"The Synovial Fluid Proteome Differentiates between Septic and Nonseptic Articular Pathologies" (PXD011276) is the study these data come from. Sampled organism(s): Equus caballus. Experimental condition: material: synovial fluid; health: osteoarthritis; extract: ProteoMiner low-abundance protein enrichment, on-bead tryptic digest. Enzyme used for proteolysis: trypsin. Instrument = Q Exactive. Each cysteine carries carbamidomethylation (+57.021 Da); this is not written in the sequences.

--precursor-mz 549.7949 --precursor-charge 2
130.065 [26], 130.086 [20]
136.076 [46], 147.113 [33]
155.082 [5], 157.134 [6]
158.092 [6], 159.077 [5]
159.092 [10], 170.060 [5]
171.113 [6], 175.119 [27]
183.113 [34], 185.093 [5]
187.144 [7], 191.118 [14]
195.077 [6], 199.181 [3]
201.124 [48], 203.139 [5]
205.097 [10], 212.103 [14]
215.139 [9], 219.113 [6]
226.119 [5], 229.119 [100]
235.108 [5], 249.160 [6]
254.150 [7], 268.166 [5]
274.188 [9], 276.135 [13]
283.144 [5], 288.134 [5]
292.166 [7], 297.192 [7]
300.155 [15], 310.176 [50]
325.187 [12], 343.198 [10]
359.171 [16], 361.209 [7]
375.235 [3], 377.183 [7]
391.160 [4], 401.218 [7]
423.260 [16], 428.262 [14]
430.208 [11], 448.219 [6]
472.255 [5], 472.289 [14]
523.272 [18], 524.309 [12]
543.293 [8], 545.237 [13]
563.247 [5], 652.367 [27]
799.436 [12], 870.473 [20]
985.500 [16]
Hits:
#1 IDAFGATIYK [99%]
Mods: none; Molecular formula: C52H79N11O15; Monoisotopic mass: 1097.5757 Da; Matched intensity: 58%; Cleavages seen: 8 of 9; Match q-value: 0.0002; From protein: Apolipoprotein B (APOB, A0A3Q2HRX3); Residues: 2328-2337; Protein's organism: Equus caballus; Observed mass: 1097.575 Da; Residues the ladder does not order: G5-A6
Ions assigned:
229.12,b2
310.18,y2
201.12,a2
136.08,imm Y
147.11,y1
652.37,y6
130.09,y1-NH3
870.47,y8
985.50,y9
423.26,y3
300.16,b3
191.12,internal AF-CO
276.14,internal AFG
799.44,y7
524.31,y4
205.10,internal FG
343.20,internal GATI
215.14,internal TI
187.14,internal TI-CO
292.17,y2-H2O
377.18,internal FGAT
219.11,internal AF
391.16,internal DAFG